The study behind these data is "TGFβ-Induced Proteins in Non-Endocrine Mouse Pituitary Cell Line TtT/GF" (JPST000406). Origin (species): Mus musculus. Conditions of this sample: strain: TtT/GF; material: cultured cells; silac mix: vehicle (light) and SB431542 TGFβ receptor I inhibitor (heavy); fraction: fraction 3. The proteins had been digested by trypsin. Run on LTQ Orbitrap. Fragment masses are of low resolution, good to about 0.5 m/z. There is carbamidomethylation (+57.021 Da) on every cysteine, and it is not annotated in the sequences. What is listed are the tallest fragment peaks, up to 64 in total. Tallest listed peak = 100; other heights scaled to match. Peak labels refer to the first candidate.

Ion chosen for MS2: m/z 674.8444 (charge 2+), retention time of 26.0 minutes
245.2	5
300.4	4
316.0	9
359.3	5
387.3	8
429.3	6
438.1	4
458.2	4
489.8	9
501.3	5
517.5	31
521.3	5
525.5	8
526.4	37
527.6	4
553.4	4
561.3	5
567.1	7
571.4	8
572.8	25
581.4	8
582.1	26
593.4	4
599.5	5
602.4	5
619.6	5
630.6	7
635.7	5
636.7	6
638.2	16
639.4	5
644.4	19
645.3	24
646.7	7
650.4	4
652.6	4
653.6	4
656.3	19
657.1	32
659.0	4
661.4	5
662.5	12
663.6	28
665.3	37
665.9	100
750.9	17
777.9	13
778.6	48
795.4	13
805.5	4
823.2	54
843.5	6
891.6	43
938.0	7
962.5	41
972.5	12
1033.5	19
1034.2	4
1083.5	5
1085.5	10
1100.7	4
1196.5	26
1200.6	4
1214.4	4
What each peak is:
- 316.0: b3
- 359.3: a4
- 387.3: b4
- 429.3: y3
- 458.2: b5
- 517.5: y9^2+
- 526.4: y4
- 553.4: b6-H2O
- 571.4: b6
- 572.8: y10-H2O^2+
- 582.1: y10^2+
- 645.3: y5-H2O
- 663.6: y5
- 665.9: p-H2O^2+
- 778.6: y6
- 795.4: a8
- 805.5: b8-H2O
- 823.2: b8
- 891.6: y7
- 962.5: y8
- 1033.5: y9
- 1083.5: b10
- 1196.5: b11
Potential peptides:
- ADEAALDHPYLK[Label:13C(6)] 99%
Calculated monoisotopic mass: 1347.6766 Da
Backbone bonds with an ion: 10 of 11
From protein: COMM domain-containing protein 3 (Commd3, Q63829)
Precursor neutral mass: 1347.674 Da